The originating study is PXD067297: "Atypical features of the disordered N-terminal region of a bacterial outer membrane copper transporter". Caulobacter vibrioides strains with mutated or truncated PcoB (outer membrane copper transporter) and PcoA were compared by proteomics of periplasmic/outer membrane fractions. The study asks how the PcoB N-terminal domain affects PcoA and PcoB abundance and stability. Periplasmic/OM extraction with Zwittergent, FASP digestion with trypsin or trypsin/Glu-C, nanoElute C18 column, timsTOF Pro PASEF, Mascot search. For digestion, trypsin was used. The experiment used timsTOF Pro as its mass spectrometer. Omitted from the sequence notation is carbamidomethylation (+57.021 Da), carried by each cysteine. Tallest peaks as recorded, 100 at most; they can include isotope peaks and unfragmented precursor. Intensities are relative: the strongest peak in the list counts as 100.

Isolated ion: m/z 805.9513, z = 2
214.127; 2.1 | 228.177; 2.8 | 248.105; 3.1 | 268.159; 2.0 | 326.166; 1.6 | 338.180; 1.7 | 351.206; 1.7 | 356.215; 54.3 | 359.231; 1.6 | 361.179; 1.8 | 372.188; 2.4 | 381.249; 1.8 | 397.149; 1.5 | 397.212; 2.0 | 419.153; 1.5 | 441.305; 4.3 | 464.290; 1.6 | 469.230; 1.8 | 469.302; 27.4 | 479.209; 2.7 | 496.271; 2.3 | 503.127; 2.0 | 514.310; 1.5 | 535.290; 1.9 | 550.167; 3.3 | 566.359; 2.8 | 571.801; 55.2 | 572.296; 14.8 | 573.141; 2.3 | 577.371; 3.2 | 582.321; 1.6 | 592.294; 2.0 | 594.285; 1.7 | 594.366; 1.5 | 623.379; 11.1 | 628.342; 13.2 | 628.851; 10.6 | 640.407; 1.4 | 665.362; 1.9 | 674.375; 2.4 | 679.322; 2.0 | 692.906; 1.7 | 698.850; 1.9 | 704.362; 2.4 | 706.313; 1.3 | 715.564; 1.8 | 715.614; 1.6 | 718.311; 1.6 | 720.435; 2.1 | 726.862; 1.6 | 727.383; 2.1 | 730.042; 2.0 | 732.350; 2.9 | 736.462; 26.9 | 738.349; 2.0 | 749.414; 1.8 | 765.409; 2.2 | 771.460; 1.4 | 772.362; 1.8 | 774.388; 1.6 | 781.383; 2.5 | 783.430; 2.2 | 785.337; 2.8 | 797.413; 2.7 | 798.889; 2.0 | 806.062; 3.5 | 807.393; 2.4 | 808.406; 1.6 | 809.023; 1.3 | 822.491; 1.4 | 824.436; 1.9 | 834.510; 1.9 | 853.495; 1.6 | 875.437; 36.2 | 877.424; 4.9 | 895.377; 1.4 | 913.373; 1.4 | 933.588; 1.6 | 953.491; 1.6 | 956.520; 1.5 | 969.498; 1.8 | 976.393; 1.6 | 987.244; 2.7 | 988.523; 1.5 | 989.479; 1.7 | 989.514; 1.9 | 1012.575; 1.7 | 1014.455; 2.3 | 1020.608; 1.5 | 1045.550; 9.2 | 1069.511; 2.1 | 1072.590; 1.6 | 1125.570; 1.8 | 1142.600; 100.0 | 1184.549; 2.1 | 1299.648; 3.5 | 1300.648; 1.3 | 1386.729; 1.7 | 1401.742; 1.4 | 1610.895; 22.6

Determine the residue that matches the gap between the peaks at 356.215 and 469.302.
Peak-to-peak difference 113.087; matches leucine or isoleucine (L/I), residue mass 113.084.

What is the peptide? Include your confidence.
ILEIPGLPVSGTCVR [very strong]

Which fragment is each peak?
ion	m/z
b3	356.22
internal-IPGL	381.25
internal-EIPG	397.21
a4	441.31
internal-PGLPV	464.29
b4	469.30
b5	566.36
y11^2	571.80
y5	592.29
b6	623.38
y12^2	628.34
y6	679.32
b7	736.46
y14^2	749.41
y8	875.44
y9	988.52
y10	1045.55
y11-NH3	1125.57
y11	1142.60
precursor	1610.90

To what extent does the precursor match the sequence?
m/z (calc) = 805.9504; error = +1.2 ppm.

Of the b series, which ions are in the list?
b3, b4, b5, b6 and b7.